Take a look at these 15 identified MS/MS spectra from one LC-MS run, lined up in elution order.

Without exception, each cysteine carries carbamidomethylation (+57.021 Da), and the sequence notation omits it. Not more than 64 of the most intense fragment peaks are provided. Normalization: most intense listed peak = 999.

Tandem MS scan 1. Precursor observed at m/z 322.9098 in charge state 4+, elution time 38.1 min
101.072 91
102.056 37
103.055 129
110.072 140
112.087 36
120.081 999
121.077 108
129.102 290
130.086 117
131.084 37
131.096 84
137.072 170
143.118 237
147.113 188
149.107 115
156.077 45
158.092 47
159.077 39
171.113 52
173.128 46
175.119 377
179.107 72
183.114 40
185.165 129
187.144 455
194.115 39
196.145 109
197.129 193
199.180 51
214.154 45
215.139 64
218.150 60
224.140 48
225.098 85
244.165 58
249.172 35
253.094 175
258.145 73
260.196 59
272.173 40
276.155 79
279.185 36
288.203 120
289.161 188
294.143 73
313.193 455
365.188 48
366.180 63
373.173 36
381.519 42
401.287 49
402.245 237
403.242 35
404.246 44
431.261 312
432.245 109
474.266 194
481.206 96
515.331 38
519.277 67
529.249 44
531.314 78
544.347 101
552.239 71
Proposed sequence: FDHIDAADKEK
Estimated confidence: fairly high, 90%
Precursor mass error: +0.4 ppm
Annotation: 147.113: y1, 276.155: y2, 404.246: y3, 519.277: y4, 129.102: y1-H2O, 130.086: y1-NH3, 258.145: y2-H2O, 194.115: y3-NH3 2+, 366.180: int(DHI), 373.173: int(DKE), 481.206: int(DHID), 102.056: imm(E), 110.072: imm(H), 120.081: imm(F)

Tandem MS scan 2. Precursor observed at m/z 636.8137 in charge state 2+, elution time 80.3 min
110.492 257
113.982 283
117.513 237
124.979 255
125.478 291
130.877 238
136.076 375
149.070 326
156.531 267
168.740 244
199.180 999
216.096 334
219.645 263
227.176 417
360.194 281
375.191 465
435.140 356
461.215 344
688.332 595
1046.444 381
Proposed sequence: LLNDEGGIGNDR
Estimated confidence: fairly high, 90%
Precursor mass error: +1.8 ppm
Annotation: 461.215: y4, 688.332: y7, 1046.444: y10, 227.176: b2, 199.180: a2

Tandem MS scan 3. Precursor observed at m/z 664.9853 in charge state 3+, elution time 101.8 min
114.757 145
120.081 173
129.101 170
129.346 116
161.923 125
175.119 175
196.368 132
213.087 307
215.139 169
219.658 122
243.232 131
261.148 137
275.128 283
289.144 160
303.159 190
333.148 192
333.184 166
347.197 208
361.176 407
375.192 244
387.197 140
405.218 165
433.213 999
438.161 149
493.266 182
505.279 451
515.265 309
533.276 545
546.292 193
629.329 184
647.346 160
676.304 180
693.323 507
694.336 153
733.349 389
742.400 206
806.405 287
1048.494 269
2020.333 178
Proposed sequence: KTM[+15.9949]EINPDNQIM[+15.9949]EELR
Estimated confidence: fairly high, 90%
Precursor mass error: +2.4 ppm
Annotation: 175.119: y1, 546.292: y4, 693.323: y5, 806.405: y6, 1048.494: y8, 733.349: b6, 629.329: y5-CH4SO, 676.304: y5-NH3

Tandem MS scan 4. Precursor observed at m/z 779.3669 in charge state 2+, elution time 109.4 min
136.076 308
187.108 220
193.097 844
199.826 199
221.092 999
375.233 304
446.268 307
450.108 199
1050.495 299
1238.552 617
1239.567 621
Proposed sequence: GYVSTDNNGGFASIR
Estimated confidence: fairly high, 90%
Precursor mass error: -1.7 ppm
Annotation: 375.233: y3, 446.268: y4, 1050.495: y10, 1238.552: y12, 221.092: b2, 193.097: a2, 187.108: int(VS), 136.076: imm(Y)

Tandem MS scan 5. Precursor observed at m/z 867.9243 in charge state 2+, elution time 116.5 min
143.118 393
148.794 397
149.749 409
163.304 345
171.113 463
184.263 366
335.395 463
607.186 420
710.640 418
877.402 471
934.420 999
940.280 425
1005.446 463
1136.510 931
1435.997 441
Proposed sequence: AVVSELMAGSAESQEAR
Estimated confidence: fairly high, 90%
Precursor mass error: +5.0 ppm
Annotation: 877.402: y8, 934.420: y9, 1005.446: y10, 1136.510: y11, 171.113: b2, 143.118: a2

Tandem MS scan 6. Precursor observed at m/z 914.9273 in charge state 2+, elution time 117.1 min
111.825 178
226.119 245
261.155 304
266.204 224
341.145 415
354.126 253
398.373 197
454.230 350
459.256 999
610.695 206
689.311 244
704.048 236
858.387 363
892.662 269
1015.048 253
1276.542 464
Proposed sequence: LPQDVSEEIEDDPTGGK
Estimated confidence: fairly high, 90%
Precursor mass error: +1.4 ppm
Annotation: 261.155: y3, 459.256: y5, 689.311: y7, 1276.542: y12, 858.387: y16 2+, 454.230: b4, 226.119: int(PQ), 341.145: int(PQD)

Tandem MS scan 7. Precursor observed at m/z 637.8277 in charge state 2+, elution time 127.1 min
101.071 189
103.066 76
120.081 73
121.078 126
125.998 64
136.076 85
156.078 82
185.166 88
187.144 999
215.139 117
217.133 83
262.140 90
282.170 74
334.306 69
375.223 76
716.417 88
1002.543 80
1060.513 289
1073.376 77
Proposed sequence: TIDNDIDIIDK
Estimated confidence: fairly high, 90%
Precursor mass error: +0.5 ppm
Annotation: 262.140: y2, 375.223: y3, 716.417: y6, 1060.513: y9, 215.139: b2, 187.144: a2

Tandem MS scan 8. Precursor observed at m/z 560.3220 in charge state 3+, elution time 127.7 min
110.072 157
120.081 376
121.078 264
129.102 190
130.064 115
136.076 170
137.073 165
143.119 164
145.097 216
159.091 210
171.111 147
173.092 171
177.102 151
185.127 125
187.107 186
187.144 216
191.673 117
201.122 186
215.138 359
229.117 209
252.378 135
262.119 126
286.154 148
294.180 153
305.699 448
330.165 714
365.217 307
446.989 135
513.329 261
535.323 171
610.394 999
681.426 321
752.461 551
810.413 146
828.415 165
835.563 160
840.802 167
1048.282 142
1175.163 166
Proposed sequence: TAANALSGAAVAAPPVAVK
Estimated confidence: fairly high, 90%
Precursor mass error: +1.7 ppm
Annotation: 610.394: y6, 305.699: y6 2+, 681.426: y7, 752.461: y8, 173.092: b2, 828.415: b10, 129.102: y1-H2O, 810.413: b10-H2O, 145.097: a2, 294.180: int(PPV), 365.217: int(APPV)

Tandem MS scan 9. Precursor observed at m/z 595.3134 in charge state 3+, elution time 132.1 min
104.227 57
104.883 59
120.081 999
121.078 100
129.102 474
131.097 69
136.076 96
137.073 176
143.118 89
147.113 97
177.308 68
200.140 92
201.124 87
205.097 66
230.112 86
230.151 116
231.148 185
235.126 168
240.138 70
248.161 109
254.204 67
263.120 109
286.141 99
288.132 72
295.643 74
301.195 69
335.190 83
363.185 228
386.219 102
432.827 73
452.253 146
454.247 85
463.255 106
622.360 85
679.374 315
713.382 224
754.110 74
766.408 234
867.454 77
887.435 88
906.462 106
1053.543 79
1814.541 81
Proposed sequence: AKVEDGIFGTSGGIGFTK
Estimated confidence: high, 99%
Precursor mass error: +1.8 ppm
Annotation: 147.113: y1, 248.161: y2, 452.253: y4, 622.360: y6, 679.374: y7, 766.408: y8, 867.454: y9, 200.140: b2, 713.382: b7, 129.102: y1-H2O, 230.151: y2-H2O, 906.462: y10-H2O, 1053.543: y11-H2O, 205.097: int(FG), 286.141: int(DGI), 120.081: imm(F)

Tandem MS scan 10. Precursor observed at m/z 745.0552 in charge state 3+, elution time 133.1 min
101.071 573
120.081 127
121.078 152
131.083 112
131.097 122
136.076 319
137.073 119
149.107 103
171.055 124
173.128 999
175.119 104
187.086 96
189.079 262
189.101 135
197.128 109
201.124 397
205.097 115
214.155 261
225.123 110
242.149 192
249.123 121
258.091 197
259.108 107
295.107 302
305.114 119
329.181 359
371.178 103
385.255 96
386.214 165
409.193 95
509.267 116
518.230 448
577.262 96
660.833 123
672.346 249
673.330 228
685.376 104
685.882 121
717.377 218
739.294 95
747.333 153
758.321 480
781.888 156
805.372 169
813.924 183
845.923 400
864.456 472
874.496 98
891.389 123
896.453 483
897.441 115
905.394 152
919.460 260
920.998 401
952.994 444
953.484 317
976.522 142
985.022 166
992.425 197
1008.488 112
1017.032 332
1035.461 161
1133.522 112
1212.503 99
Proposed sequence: SLQLTQELEATM[+15.9949]ETTRPIR
Estimated confidence: high, 99%
Precursor mass error: +0.8 ppm
Annotation: 175.119: y1, 385.255: y3, 660.833: y11 2+, 717.377: y12 2+, 781.888: y13 2+, 845.923: y14 2+, 896.453: y15 2+, 952.994: y16 2+, 1017.032: y17 2+, 201.124: b2, 329.181: b3, 685.376: y12-CH4SO 2+, 813.924: y14-CH4SO 2+, 864.456: y15-CH4SO 2+, 920.998: y16-CH4SO 2+, 985.022: y17-CH4SO 2+, 173.128: a2, 101.071: imm(Q), 685.882: y12-CH4SO 2+ isotope

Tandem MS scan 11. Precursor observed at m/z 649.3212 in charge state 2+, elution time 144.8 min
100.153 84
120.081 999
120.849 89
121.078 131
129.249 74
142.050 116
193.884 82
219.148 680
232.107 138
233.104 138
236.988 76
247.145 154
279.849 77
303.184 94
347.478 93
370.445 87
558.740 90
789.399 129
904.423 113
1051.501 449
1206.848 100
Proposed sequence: FVFDDEGLEVK
Estimated confidence: fairly high, 90%
Precursor mass error: +3.1 ppm
Annotation: 789.399: y7, 904.423: y8, 1051.501: y9, 247.145: b2, 219.148: a2, 120.081: imm(F)

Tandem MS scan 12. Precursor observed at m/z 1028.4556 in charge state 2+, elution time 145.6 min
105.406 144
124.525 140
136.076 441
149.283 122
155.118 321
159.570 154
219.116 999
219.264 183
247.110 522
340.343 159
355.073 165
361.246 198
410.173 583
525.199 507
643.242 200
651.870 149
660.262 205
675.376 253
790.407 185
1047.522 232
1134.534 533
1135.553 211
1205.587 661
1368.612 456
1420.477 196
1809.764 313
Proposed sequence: M[+15.9949]VYDYYASGAEDQWTLK
Estimated confidence: high, 99%
Precursor mass error: +1.7 ppm
Annotation: 361.246: y3, 675.376: y5, 790.407: y6, 1047.522: y9, 1134.534: y10, 1205.587: y11, 1809.764: y15, 247.110: b2, 410.173: b3, 525.199: b4, 219.116: a2, 136.076: imm(Y)

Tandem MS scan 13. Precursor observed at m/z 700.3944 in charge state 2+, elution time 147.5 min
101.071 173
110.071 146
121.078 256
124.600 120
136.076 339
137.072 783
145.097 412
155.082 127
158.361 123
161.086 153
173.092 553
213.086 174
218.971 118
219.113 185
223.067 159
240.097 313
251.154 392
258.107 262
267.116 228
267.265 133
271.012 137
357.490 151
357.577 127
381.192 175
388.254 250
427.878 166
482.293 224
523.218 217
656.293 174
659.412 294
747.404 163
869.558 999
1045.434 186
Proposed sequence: TAEQTPLSAILAGK
Estimated confidence: fairly high, 90%
Precursor mass error: +1.7 ppm
Annotation: 388.254: y4, 659.412: y7, 869.558: y9, 173.092: b2, 155.082: b2-H2O, 145.097: a2, 101.071: imm(Q)

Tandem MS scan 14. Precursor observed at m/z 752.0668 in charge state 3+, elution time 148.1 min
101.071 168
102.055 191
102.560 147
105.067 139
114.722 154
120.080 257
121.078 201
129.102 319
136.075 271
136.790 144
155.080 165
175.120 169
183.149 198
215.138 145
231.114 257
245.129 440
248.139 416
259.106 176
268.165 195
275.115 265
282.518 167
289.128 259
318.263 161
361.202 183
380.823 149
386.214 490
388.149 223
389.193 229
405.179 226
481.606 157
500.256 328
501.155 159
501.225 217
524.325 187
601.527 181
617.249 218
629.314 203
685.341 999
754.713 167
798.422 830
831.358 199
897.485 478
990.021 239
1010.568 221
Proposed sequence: QFETEVDKPLGLVLGQNPGGR
Estimated confidence: fairly high, 90%
Precursor mass error: +1.4 ppm
Annotation: 175.120: y1, 386.214: y4, 500.256: y5, 685.341: y7, 798.422: y8, 897.485: y9, 1010.568: y10, 990.021: y19 2+, 405.179: b3, 259.106: b2-NH3, 388.149: b3-NH3, 617.249: b5-H2O, 831.358: b7-H2O, 101.071: a1, 248.139: a2, 155.080: int(PG), 268.165: int(PLG), 102.055: imm(E), 120.080: imm(F)

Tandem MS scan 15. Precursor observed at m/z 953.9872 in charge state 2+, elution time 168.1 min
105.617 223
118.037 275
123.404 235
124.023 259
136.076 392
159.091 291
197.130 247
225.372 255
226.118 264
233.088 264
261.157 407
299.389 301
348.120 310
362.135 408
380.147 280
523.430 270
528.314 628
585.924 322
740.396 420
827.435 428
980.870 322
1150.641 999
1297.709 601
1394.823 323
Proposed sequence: YSEMVFPILSPDPAVNK
Estimated confidence: fairly high, 90%
Precursor mass error: +2.7 ppm
Annotation: 261.157: y2, 528.314: y5, 740.396: y7, 827.435: y8, 1150.641: y11, 1297.709: y12, 380.147: b3, 233.088: b2-H2O, 362.135: b3-H2O, 136.076: imm(Y)

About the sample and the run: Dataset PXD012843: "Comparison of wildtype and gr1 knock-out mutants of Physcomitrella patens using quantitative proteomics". Source species: Physcomitrium patens. 15N metabolic labelling of protonema, mill homogenisation, SDS extraction, FASP tryptic digestion; nanoLC C18 50 cm gradient on Q Exactive Plus, positive mode, top-12 HCD data-dependent acquisition. Sample conditions: material: protonema; treatment: low light; mixed genotypes: wild type background (plastid roGFP2 sensor line) and gr1 knockout. For digestion, trypsin was used. The experiment used HCD for fragmentation.